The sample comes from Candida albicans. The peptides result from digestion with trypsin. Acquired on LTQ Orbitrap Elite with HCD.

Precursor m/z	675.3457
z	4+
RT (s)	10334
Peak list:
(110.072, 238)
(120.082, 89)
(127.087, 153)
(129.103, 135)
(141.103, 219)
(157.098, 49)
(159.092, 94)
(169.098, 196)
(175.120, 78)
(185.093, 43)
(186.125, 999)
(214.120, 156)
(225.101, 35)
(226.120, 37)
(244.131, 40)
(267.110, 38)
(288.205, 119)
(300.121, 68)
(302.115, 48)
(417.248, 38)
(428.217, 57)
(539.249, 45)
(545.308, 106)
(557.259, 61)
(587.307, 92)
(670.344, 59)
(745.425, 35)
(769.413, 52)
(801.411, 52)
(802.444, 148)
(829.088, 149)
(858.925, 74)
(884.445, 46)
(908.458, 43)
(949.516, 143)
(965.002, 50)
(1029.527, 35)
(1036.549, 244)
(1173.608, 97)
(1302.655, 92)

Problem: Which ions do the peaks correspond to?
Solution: 110.072 is immonium H, 120.082 is immonium F, 157.098 is int. PS-CO, 159.092 is immonium W, 175.120 is y1, 185.093 is int. PS, 186.125 is a2, 214.120 is b2, 225.101 is int. HS, 244.131 is int. DK, 267.110 is int. EH, 288.205 is y2, 300.121 is int. PSD, 302.115 is int. DW, 417.248 is y3, 428.217 is int. PSDK, 545.308 is y4, 557.259 is int. PSDKE, 587.307 is y10++, 670.344 is int. PSDKEL, 745.425 is y6, 801.411 is y13++, 802.444 is y7, 829.088 is y21+++, 858.925 is y14++, 908.458 is y15++, 949.516 is y8, 965.002 is y16++, 1029.527 is y17++, 1036.549 is y9, 1173.608 is y10, 1302.655 is y11

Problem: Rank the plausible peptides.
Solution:
- NVPSDKELVDWIEHSFGSIQELR (very high, 99%)

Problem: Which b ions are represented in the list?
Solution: b2.

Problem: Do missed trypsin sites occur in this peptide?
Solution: Total missed: 1 (after K6).

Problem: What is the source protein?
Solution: Mitochondrial 37S ribosomal protein MRP1 (CAALFM_C301850WA, A0A1D8PJB1), residues 161 to 183.